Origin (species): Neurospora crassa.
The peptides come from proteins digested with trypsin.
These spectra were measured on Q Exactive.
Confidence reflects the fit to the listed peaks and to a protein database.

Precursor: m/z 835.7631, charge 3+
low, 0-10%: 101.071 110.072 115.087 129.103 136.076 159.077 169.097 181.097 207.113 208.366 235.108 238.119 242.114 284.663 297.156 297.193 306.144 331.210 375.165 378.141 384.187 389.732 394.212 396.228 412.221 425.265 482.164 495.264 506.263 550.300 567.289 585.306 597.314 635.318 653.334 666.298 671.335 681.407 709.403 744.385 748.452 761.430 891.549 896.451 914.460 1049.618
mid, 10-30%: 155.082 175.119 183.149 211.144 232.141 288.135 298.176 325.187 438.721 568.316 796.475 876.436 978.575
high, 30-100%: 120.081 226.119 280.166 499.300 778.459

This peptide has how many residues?
Peptide length = 25 residues.

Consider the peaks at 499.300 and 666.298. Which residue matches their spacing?
The match is serine (S) with phosphorylation: gap 166.998, residue mass 166.998.

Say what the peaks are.
101.071 imm. Q, 120.081 imm. F, 155.082 b2-H2O, 159.077 SA internal, 169.097 AP internal, 175.119 y1, 183.149 PL-CO internal, 207.113 SF-CO internal, 211.144 PL internal, 226.119 b3-H2O, 232.141 y2, 235.108 SF internal, 280.166 PLS-H2O internal, 284.663 y6-H3PO4++, 288.135 SFA-H2O internal, 297.156 APQ internal, 298.176 PLS internal, 306.144 SFA internal, 325.187 PQV internal, 331.210 y3, 378.141 PLS[Phospho] internal, 389.732 y8-H3PO4++, 396.228 APQV internal, 412.221 PQVS internal, 438.721 y8++, 495.264 y9++, 499.300 y5, 550.300 b6-H2O, 568.316 b6, 666.298 y6, 681.407 y7-H3PO4, 778.459 y8-H3PO4, 876.436 y8, 891.549 y9-H3PO4, 896.451 b10-H2O, 914.460 b10, 978.575 y10-H3PO4, 1049.618 y11-H3PO4

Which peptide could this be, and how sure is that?
ATAPQVSTSAPLSFASLPLS[Phospho]PAVGR (confident, 99%)